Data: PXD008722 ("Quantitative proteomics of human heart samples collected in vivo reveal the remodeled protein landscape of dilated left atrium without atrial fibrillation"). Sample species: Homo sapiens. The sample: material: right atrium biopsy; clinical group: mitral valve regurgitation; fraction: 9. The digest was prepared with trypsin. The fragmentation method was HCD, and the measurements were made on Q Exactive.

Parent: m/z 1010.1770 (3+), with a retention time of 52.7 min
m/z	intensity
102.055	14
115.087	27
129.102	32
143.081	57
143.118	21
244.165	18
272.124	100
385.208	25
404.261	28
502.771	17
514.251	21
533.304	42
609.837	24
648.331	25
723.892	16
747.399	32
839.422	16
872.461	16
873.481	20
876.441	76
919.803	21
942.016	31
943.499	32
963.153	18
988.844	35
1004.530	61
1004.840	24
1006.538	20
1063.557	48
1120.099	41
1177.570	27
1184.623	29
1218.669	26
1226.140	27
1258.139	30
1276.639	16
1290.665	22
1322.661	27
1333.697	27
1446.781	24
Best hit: AAELEM(ox)ELNEHSLVIDTLKEVDETRK
Reliability: very strong
PTMs: oxidation on M6
Explained intensity: 84%
Source protein: Prefoldin subunit 2 (PFDN2, Q9UHV9)
Species: Homo sapiens
Precursor neutral mass: 3027.509 Da
Fragment assignments: E immonium at 102.06, a2 at 115.09, y1-H2O at 129.10, b2 at 143.08, b3 at 272.12, b4 at 385.21, y3 at 404.26, y8²⁺ at 502.77, b5 at 514.25, y4 at 533.30, y10²⁺ at 609.84, y5 at 648.33, y12²⁺ at 723.89, y6 at 747.40, y15²⁺ at 873.48, y7 at 876.44, y23³⁺ at 919.80, y16²⁺ at 942.02, precursor-CH4SO³⁺ at 988.84, y8 at 1004.53, y17²⁺ at 1006.54, y18²⁺ at 1063.56, y19²⁺ at 1120.10, y20²⁺ at 1184.62, y10 at 1218.67, y21-CH4SO²⁺ at 1226.14, y21²⁺ at 1258.14, y22-CH4SO²⁺ at 1290.67, y22²⁺ at 1322.66, y11 at 1333.70, y12 at 1446.78